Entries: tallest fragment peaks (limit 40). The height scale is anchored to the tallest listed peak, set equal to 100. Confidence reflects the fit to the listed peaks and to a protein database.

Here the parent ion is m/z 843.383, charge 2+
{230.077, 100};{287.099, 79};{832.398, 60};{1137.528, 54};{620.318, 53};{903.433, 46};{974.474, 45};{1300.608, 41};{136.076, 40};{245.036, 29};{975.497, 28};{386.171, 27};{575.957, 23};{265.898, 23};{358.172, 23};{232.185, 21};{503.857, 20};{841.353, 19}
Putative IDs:
- NDGVYYAAPDSMVQR (99%)
Monoisotopic mass: 1684.7515 Da
Matched intensity: 78%
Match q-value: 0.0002
From protein: Uncharacterized protein (KXV57_000753, A0A229XM45)
Position in protein: 187-201
Protein's organism: Aspergillus fumigatus
Measured neutral mass: 1684.751 Da
Residues whose order the peaks leave open: N1-D2, P9-D10, S11-R15
Marked peaks:
{230.077, 100} = b2;{287.099, 79} = b3;{832.398, 60} = y7;{1137.528, 54} = y10;{620.318, 53} = y5;{903.433, 46} = y8;{974.474, 45} = y9;{1300.608, 41} = y11;{136.076, 40} = imm(Y);{245.036, 29} = none;{975.497, 28} = none;{386.171, 27} = b4;{575.957, 23} = none;{265.898, 23} = none;{358.172, 23} = a4;{232.185, 21} = none;{503.857, 20} = none;{841.353, 19} = none

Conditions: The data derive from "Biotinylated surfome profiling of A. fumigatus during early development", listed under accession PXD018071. The material is from Aspergillus fumigatus CEA10. Sample conditions: strain: CEA10; extract: SDS buffer extract. Digested with trypsin. Source instrument: Q Exactive HF.